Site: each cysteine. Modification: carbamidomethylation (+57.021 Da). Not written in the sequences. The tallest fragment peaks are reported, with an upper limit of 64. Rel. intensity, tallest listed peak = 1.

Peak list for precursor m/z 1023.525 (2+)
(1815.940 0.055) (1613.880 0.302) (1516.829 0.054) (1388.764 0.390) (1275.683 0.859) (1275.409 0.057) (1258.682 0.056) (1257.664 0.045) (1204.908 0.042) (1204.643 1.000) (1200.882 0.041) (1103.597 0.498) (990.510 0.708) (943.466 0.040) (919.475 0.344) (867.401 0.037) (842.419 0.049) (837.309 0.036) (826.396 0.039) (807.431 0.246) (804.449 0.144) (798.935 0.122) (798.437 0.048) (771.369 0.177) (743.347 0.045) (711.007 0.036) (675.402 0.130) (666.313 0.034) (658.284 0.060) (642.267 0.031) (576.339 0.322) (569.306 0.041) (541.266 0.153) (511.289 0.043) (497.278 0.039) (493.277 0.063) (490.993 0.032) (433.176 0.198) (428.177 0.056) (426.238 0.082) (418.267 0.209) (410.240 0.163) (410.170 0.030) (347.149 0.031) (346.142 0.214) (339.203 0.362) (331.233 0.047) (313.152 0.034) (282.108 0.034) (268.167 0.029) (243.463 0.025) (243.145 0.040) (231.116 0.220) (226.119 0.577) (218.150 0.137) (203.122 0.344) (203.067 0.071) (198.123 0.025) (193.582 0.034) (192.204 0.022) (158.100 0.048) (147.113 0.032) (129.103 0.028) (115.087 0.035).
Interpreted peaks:
147.113 y1
218.150 y2
331.233 y3
418.267 y4
576.339 y6
675.402 y7
804.449 y8
919.475 y9
990.510 y10
1103.597 y11
1204.643 y12
1275.683 y13
1388.764 y14
1516.829 y15
1613.880 y16
807.431 y16^2
1815.940 y18
231.116 b2
346.142 b3
433.176 b4
658.284 b6
771.369 b7
842.419 b8
943.466 b9
129.103 y1-H2O
1257.664 y13-H2O
798.437 y16-H2O^2
798.935 y16-NH3^2
203.122 a2
198.123 internal PQ-CO
203.067 internal DS
226.119 internal PQ
313.152 internal SPQ
339.203 internal PQL
410.240 internal PQLA
426.238 internal SPQL
428.177 internal DSPQ
511.289 internal PQLAT
Assignment: MVDSPQLATLADEVSASLAK
Probability correct: 99%
Mods: none | Elemental formula: C87H148N22O32S | Explained intensity: 88% | Bonds covered: 17 of 19 | Protein's organism: Homo sapiens

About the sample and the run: Source species: Homo sapiens. Tandem mass spectra were obtained by HCD.